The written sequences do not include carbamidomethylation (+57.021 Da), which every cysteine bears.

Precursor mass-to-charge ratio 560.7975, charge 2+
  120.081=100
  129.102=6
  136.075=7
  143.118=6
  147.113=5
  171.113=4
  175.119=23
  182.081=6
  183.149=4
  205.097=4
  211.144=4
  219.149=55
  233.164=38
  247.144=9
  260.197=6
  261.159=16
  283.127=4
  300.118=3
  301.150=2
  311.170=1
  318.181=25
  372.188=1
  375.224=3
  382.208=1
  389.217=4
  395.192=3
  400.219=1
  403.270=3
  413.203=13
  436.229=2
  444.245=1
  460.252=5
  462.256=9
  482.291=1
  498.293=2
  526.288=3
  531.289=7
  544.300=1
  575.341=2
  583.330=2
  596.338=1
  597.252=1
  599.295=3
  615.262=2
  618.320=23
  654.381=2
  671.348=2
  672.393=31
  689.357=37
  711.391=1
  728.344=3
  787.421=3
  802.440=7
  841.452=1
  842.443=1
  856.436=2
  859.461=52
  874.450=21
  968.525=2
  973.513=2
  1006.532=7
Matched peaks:
m/z 147.113: y1 +K
m/z 260.197: y2 +L
m/z 375.224: y3 +D
m/z 462.256: y4 +S
m/z 575.341: y5 +L
m/z 672.393: y6 +P
m/z 787.421: y7 +D
m/z 874.450: y8 +S
m/z 973.513: y9 +V
m/z 247.144: b2 +FV
m/z 129.102: y1-H2O
m/z 444.245: y4-H2O
m/z 654.381: y6-H2O
m/z 856.436: y8-H2O
m/z 219.149: a2
m/z 183.149: internal-PL-CO
m/z 211.144: internal-PL
m/z 300.118: internal-SDP
m/z 413.203: internal-SDPL
m/z 526.288: internal-PLSDL
m/z 120.081: F immonium
Proposed sequence: FVSDPLSDLK
Posterior probability: 99%
Calculated mass: 1119.5812 Da
Precursor mass error: -0.7 ppm
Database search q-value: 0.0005

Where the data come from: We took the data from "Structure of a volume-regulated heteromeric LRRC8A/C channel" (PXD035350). The study covers Homo sapiens and Mus musculus. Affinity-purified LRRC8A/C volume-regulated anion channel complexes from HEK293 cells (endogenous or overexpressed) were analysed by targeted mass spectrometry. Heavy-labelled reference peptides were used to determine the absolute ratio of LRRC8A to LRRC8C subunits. Protease: trypsin. The peptides were measured on Orbitrap Exploris 480.